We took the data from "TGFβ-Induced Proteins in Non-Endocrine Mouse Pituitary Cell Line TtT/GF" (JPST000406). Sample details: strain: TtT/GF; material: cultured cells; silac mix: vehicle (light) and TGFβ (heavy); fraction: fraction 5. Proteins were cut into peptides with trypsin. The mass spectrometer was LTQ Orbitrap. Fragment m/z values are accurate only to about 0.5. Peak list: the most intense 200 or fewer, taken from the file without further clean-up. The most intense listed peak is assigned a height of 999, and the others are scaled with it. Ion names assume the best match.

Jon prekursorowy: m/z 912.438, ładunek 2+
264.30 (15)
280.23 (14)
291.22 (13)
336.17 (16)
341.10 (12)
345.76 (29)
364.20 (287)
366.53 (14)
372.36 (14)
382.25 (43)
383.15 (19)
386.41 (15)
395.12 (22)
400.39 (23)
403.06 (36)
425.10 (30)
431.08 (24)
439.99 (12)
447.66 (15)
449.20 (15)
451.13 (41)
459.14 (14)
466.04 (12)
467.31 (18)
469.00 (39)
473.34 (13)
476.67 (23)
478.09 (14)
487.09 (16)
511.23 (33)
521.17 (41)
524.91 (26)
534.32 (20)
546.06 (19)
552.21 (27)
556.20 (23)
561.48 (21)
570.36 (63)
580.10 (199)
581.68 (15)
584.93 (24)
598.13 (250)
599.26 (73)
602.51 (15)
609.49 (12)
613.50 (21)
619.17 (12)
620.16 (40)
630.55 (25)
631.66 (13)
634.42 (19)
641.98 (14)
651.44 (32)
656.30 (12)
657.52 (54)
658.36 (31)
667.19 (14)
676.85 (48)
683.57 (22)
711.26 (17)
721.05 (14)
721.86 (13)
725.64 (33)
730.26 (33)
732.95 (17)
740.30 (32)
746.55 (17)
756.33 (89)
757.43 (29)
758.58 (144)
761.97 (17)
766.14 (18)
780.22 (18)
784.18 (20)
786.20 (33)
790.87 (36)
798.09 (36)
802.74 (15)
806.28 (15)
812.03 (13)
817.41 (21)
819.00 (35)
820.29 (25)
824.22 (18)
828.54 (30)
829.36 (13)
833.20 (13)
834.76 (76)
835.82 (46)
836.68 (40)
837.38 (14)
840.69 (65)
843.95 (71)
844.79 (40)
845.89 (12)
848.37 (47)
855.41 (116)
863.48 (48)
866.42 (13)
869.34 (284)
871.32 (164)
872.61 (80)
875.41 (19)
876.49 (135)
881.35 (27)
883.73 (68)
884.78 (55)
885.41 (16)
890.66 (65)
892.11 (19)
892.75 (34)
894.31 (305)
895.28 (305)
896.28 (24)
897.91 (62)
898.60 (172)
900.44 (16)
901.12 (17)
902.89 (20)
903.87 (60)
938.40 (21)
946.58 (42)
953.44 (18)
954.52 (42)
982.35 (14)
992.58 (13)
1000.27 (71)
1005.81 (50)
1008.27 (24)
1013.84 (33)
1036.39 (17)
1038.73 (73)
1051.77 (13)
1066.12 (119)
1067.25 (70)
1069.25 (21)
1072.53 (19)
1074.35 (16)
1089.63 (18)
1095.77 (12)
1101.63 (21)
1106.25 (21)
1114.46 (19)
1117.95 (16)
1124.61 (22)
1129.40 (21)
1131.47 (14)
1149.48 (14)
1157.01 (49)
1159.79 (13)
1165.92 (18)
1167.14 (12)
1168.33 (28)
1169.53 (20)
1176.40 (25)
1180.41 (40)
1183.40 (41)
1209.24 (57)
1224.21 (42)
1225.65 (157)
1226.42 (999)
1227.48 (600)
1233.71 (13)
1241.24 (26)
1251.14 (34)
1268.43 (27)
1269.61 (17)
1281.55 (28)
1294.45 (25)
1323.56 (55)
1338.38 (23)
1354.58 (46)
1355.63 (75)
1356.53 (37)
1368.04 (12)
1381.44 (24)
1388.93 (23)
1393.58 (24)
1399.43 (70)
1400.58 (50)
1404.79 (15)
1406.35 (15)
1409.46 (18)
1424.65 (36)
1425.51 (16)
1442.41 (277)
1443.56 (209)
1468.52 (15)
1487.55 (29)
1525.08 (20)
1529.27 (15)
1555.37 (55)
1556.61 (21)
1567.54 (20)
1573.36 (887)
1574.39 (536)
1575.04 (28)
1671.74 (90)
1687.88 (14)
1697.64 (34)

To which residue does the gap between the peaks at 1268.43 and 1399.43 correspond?
The distance between the peaks is 131.00, which fits the residue mass of methionine (M), 131.04.

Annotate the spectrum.
425.10: y4+, 556.20: y5+ +M, 758.58: y7+ +TT, 871.32: y8+ +I, 1129.40: y10+ +EE, 1226.42: y11+ +P, 1355.63: y12+ +E, 1442.41: y13+ +S, 1573.36: y14+ +M, 469.00: b4+, 598.13: b5+ +E, 1066.12: b9+, 1268.43: b11+ +TT, 1399.43: b12+ +M, 1671.74: b15+ +SGQ, 740.30: y7-H2O+, 364.20: b3-H2O+, 451.13: b4-H2O+, 580.10: b5-H2O+, 1381.44: b12-H2O+, 599.26: b5+ M+1, 1067.25: b9+ M+1, 1227.48: y11+ M+1, 1269.61: b11+ M+1, 1356.53: y12+ M+1, 1400.58: b12+ M+1, 1443.56: y13+ M+1, 1574.39: y14+ M+1

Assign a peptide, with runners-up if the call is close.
{"HIMSEPEEITTMSGQK[Label:13C(6)]": 0.99}

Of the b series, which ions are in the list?
b4, b5, b9, b11, b12 and b15.

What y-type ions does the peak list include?
y4, y5, y7, y8, y10, y11, y12, y13 and y14.

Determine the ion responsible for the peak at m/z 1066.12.
For m/z 1066.12, the assignment is b9+: the first 9 residues (HIMSEPEEI), charge 1+.